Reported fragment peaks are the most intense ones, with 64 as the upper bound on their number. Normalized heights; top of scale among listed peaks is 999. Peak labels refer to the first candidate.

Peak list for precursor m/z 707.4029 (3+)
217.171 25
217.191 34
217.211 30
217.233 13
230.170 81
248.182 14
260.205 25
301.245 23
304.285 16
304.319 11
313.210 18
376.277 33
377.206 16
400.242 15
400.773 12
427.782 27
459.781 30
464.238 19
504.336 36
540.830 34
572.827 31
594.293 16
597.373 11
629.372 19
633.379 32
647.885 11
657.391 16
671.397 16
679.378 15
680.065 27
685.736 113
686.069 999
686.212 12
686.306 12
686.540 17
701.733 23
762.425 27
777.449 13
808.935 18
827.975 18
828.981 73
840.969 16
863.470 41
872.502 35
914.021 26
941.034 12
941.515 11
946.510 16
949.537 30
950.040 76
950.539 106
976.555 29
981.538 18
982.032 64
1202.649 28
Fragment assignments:
intact tag 230.17
y1 376.28
b1 377.21
b2-CH4SO 400.24
b4++ 459.78
b2 464.24
y2 504.34
b6++ 572.83
b7++ 629.37
y3 633.38
p-CH4SO+++ 686.07
p-NH3+++ 701.73
y4 762.43
b10++ 808.94
y10++ 828.98
y5 863.47
y11++ 872.50
y6 976.56
y8 1202.65
Leading candidate: (+229.16)-M(+15.99)SPK(+229.16)PELTEEQK(+229.16) - 0.99
Modifications: a TMT 6/10/11-plex tag on the N-terminus, oxidation on M1, a TMT 6/10/11-plex tag on K4 and a TMT 6/10/11-plex tag on K12
Theoretical neutral mass: 2119.1803 Da
Source protein: Centrin 2 (Cetn2, G3V9W0)
Order not fixed by the main ion series: P3-K4, P5-E6

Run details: The sample is from Rattus norvegicus. Sample details: material: adenohypophysis; multiplexed conditions: negative control and GnRH (gonadorelin) treated. Digestion of the proteins employed trypsin. The measurements used Q Exactive HF as the mass spectrometer and HCD for fragmentation.